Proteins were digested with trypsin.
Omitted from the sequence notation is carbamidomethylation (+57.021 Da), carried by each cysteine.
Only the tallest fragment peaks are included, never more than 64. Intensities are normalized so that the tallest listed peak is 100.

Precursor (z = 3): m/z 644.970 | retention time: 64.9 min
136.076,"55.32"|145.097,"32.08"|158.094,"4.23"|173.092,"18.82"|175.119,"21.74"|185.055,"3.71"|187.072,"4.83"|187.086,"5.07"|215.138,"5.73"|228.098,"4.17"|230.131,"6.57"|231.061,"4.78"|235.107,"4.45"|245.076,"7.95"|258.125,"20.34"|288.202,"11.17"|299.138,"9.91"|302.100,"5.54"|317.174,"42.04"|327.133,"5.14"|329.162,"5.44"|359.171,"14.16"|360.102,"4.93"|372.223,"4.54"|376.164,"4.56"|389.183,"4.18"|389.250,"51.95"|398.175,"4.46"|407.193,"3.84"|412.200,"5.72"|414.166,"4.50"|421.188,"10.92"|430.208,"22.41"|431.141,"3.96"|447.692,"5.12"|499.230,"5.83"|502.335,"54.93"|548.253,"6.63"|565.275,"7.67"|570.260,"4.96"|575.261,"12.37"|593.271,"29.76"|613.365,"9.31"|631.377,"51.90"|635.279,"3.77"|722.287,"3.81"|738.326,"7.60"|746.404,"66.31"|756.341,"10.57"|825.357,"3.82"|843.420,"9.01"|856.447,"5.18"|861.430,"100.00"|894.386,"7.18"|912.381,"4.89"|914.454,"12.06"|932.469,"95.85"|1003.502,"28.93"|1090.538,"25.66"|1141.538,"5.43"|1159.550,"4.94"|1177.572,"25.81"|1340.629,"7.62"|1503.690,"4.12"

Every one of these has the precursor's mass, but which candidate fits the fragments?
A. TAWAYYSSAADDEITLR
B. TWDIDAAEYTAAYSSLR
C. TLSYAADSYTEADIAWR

A. Count of matched b and y ions: 18 for A, 2 for B and 2 for C.

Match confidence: high, 99%
Peaks accounted for: 136.08 = immonium Y, 145.10 = a2, 158.09 = y1-NH3, 173.09 = b2, 175.12 = y1, 187.07 = int AD, 215.14 = int IT, 231.06 = int DD, 235.11 = int AY, 245.08 = int DE, 258.13 = int AW, 288.20 = y2, 299.14 = int YY-CO, 302.10 = int ADD, 327.13 = int YY, 329.16 = int AWA, 359.17 = b3, 360.10 = int DDE, 372.22 = y3-NH3, 389.25 = y3, 412.20 = b4-H2O, 414.17 = int YYS, 421.19 = int WAY, 430.21 = b4, 431.14 = int ADDE, 502.34 = y4, 565.28 = a5, 575.26 = b5-H2O, 593.27 = b5, 613.37 = y5-H2O, 631.38 = y5, 738.33 = b6-H2O, 746.40 = y6, 756.34 = b6, 825.36 = b7-H2O, 843.42 = y7-H2O, 861.43 = y7, 912.38 = b8-H2O, 914.45 = y8-H2O, 932.47 = y8, 1003.50 = y9, 1090.54 = y10, 1159.55 = y11-H2O, 1177.57 = y11, 1340.63 = y12, 1503.69 = y13